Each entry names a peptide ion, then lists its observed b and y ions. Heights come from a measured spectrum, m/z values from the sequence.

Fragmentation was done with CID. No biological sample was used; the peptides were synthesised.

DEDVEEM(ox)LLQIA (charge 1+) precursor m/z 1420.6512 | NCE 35
864.2928	1	b7
977.3768	7	b8
1090.4609	21	b9
1218.5194	24	b10
1331.6035	100	b11

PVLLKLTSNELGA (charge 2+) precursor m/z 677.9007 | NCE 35
197.1284	3	b2
260.1605	5	y3
310.2125	13	b3
389.2031	3	y4
423.2966	16	b4
426.7813	2	b8^2
483.8028	2	b9^2
503.2460	6	y5
548.3240	27	b10^2
551.3915	10	b5
579.8401	3	y11^2
590.2780	21	y6
604.8661	100	b11^2
629.3743	3	y12^2
633.3768	22	b12^2
664.4756	15	b6
691.3257	6	y7
765.5233	42	b7
804.4098	9	y8
852.5553	10	b8
932.5048	14	y9
966.5983	11	b9
1045.5887	13	y10
1095.6409	26	b10
1158.6729	22	y11
1208.7249	11	b11

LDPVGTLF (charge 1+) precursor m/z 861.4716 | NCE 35
425.2395	3	b4
437.2395	1	y4
482.2609	3	b5
583.3086	21	b6
633.3607	50	y6
696.3926	100	b7

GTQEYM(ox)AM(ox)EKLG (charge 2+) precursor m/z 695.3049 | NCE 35
287.1350	2	b3
317.2183	6	y3
406.1880	1	y7^2
416.1776	8	b4
446.2609	8	y4
552.2410	4	y9^2
579.2409	12	b5
593.2963	12	y5
601.2468	46	b10^2
616.2703	14	y10^2
657.7889	100	b11^2
664.3334	41	y6
666.7941	4	y11^2
726.2763	13	b6
797.3134	7	b7
811.3688	14	y7
944.3488	9	b8
974.4322	12	y8
1073.3915	16	b9
1103.4747	10	y9
1201.4863	18	b10

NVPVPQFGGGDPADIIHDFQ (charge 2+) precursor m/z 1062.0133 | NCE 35
410.2398	2	b4
546.2307	9	y4
659.3148	20	y5
772.3988	7	y6
782.4196	2	b7
808.8706	5	y15^2
857.3970	73	y16^2
857.9310	100	b17^2
887.4258	4	y7
955.4576	88	y18^2
988.9787	12	b19^2
1004.9918	5	y19^2
1170.5426	2	y10
1227.5641	2	y11
1284.5854	4	y12
1341.6069	9	y13
1351.6277	2	b14
1488.6754	7	y14
1577.7958	2	b16
1713.7867	25	y16
1714.8547	25	b17
1909.9080	4	y18

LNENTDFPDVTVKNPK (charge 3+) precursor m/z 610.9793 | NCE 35
228.1343	9	b2
244.1656	2	y2
357.1768	4	b3
358.2085	3	y3
393.2476	8	y7^2
471.2198	2	b4
486.3035	2	y4
499.2875	12	y9^2
572.2675	1	b5
572.8217	13	y10^2
585.3719	2	y5
630.3351	14	y11^2
680.8590	16	y12^2
686.4196	3	y6
687.2944	3	b6
737.8804	23	y13^2
785.4880	3	y7
794.3861	7	b14^2
802.4017	100	y14^2
834.3629	2	b7
842.9125	2	b15^2
859.4232	25	y15^2
997.5677	2	y9
1046.4425	1	b9

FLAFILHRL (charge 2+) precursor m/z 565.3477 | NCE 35
261.1598	10	b2
288.2030	4	y2
326.2187	1	y5^2
332.1969	4	b3
399.7529	4	y6^2
421.7498	2	b7^2
425.2619	12	y3
435.2714	14	y7^2
479.2653	6	b4
491.8135	4	y8^2
499.8004	100	b8^2
538.3460	18	y4
592.3494	3	b5
651.4301	9	y5
705.4334	3	b6
798.4985	7	y6
842.4923	2	b7
869.5356	11	y7
998.5934	13	b8

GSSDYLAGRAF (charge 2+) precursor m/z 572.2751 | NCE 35
166.0863	6	y1
237.1234	19	y2
261.1452	2	y5^2
347.1198	5	b4
393.2245	14	y3
399.2189	2	y7^2
450.2459	100	y4
454.2170	15	b9^2
456.7323	2	y8^2
489.7356	52	b10^2
500.2484	9	y9^2
510.1831	30	b5
521.2831	84	y5
543.7643	41	y10^2
623.2672	44	b6
634.3671	59	y6
694.3043	47	b7
751.3257	11	b8
797.4304	20	y7
907.4268	54	b9
912.4574	5	y8
978.4639	45	b10
999.4894	3	y9

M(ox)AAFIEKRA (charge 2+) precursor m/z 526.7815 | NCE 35
219.0798	42	b2
246.1561	10	y2
290.1169	37	b3
308.6925	3	y5^2
374.2510	91	y3
382.2267	18	y6^2
404.2071	1	b7^2
417.7452	52	y7^2
437.1853	28	b4
453.2638	12	y8^2
482.2577	24	b8^2
503.2936	54	y4
550.2694	8	b5
616.3777	81	y5
679.3120	26	b6
763.4461	100	y6
807.4069	2	b7
834.4832	57	y7
905.5203	8	y8

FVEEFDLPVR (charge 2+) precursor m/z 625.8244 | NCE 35
247.1441	23	b2
274.1874	2	y2
371.2401	75	y3
373.7134	3	y6^2
376.1867	13	b3
484.3242	33	y4
502.7560	19	y8^2
505.2293	20	b4
552.2902	4	y9^2
599.3511	51	y5
652.2977	14	b5
746.4196	49	y6
767.3246	22	b6
875.4622	38	y7
880.4087	39	b7
977.4615	1	b8
1004.5048	100	y8
1076.5299	6	b9
1103.5731	2	y9